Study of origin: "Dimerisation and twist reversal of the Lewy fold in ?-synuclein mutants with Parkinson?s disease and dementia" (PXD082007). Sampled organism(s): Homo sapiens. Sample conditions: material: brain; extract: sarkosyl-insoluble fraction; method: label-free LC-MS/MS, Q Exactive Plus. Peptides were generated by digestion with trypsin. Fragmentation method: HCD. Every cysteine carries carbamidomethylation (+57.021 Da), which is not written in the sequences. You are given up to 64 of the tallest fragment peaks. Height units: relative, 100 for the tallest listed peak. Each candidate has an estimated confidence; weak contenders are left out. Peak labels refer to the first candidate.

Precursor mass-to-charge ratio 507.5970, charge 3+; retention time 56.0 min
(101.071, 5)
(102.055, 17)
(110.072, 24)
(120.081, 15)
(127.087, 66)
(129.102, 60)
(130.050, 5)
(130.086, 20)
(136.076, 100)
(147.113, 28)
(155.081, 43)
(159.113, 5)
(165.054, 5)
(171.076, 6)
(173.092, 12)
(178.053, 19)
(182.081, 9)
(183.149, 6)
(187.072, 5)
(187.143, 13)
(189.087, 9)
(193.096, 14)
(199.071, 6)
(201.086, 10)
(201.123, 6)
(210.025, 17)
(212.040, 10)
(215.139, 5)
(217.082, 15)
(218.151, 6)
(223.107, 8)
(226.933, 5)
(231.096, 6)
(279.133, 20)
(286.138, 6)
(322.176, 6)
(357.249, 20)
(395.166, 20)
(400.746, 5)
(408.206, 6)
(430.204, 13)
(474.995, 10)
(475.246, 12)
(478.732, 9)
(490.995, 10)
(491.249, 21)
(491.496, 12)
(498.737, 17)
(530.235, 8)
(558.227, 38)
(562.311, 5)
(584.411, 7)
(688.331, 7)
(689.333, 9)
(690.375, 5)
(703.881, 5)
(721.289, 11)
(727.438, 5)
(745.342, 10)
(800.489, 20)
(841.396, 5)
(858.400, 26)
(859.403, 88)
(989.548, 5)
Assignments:
147.113: y1 +K
357.249: y3 +PL
584.411: y5 +VK
800.489: y7 +SE
400.746: y7++
395.166: b4
558.227: b5 +Y
721.289: b6 +Y
129.102: y1-H2O
130.086: y1-NH3
530.235: a5
102.055: immonium E
110.072: immonium H
136.076: immonium Y
Hits:
1. HGEAYYSEVKPLK [99%]
Mods: none
Molecular formula: C70H105N17O21
Calculated mass: 1519.7671 Da
Precursor mass error: +1.4 ppm
Intensity explained: 37%
Bond coverage: 6 of 12
Neutral mass: 1519.769 Da
Order not fixed by the main ion series: H1-A4, S7-E8, V9-K10, P11-L12